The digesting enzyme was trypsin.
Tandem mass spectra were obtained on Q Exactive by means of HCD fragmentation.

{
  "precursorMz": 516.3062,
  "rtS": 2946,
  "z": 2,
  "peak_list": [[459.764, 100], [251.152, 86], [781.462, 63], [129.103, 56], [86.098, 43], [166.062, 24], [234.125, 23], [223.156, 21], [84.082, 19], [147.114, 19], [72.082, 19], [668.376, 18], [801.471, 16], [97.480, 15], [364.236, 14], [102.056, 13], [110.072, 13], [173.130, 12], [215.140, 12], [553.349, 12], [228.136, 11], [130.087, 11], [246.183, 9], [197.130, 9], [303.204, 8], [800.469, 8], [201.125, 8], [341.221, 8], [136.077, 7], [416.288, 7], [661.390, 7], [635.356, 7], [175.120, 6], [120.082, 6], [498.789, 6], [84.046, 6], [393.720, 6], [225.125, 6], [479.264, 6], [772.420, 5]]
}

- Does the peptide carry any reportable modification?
  None.

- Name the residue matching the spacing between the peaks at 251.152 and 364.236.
  The match is leucine or isoleucine (L/I): gap 113.084, residue mass 113.084.

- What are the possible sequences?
  LHLDHLGVK
Estimated probability: 0.99

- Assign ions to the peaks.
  [(72.082, "imm. V"), (84.082, "imm. K-NH3"), (86.098, "imm. L/I"), (110.072, "imm. H"), (129.103, "y1-H2O"), (130.087, "y1-NH3"), (147.114, "y1"), (223.156, "a2"), (246.183, "y2"), (251.152, "b2"), (303.204, "y3"), (364.236, "b3"), (393.720, "b7^2"), (416.288, "y4"), (459.764, "y8^2"), (479.264, "b4"), (553.349, "y5"), (668.376, "y6"), (781.462, "y7")]

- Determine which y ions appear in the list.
  y1, y2, y3, y4, y5, y6, y7 and y8.